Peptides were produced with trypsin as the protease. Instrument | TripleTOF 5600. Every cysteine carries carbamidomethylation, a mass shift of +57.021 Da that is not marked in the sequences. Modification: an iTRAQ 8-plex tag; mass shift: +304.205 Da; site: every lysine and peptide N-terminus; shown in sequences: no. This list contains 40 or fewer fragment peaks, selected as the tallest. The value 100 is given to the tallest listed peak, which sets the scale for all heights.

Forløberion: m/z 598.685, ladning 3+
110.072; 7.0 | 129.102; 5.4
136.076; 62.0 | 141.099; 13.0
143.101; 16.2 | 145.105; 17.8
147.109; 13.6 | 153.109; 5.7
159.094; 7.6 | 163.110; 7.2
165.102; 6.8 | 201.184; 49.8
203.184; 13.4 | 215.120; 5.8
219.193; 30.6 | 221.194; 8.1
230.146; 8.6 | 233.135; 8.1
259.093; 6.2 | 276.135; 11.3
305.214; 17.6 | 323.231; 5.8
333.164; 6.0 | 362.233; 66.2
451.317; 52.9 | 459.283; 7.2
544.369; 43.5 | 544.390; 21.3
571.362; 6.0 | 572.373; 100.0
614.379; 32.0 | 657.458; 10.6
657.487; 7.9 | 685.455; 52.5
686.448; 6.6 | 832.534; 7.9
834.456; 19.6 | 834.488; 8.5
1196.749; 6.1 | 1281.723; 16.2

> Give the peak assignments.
{"451.317": "y1", "614.379": "y2", "834.456": "y4", "362.233": "b1", "459.283": "b2", "572.373": "b3", "685.455": "b4", "832.534": "b5", "544.369": "a3", "657.458": "a4", "276.135": "FQ internal", "136.076": "imm(Y)", "305.214": "whole tag"}

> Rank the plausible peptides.
GPIIFQGYYK
P(correct): 99%